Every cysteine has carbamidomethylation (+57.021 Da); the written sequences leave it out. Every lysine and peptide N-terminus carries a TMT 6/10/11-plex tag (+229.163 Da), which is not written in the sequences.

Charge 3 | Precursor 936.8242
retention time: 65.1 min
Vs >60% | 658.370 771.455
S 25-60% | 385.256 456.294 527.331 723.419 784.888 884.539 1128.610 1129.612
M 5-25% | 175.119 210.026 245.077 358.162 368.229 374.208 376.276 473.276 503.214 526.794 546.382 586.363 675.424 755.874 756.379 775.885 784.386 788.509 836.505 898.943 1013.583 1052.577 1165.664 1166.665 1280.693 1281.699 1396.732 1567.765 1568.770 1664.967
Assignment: GSVLHLTDLDDDGLDEIIMAAPLR 99%
Chemical formula: C119[13C]4H203N30[15N]O41S | Calculated mass: 2807.4578 Da | Precursor error: -2.5 ppm | Share of listed intensity explained: 74% | Cleavages seen: 15 of 23 | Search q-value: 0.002 | Protein match: Phosphatidylinositol-glycan-specific phospholipase D (Gpld1, O70362) | Residues: 716-739 | Measured neutral mass: 2807.451 Da
Peak annotations: 175.119 (y1), 245.077 (DE internal), 358.162 (LDE internal), 368.229 (y3-NH3), 385.256 (y3), 456.294 (y4), 526.794 (b8^2+), 527.331 (y5), 658.370 (y6), 755.874 (b12^2+), 756.379 (y14-NH3^2+), 771.455 (y7), 784.386 (b13^2+), 836.505 (b6), 884.539 (y8), 1013.583 (y9), 1052.577 (b8), 1128.610 (y10), 1129.612 (y10 isotope), 1165.664 (b9), 1166.665 (b9 isotope), 1280.693 (b10), 1281.699 (y12-NH3), 1396.732 (y13-NH3), 1567.765 (b13), 1568.770 (b13 isotope)

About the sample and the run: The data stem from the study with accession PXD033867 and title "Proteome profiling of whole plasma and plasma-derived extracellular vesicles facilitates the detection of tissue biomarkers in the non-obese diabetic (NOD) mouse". The origin of the sample is Mus musculus. Sample details: strain: NOD; fraction: HiRIEF fraction 02. Cleavage enzyme: trypsin. The measurements used Q Exactive HF as the mass spectrometer and HCD for fragmentation.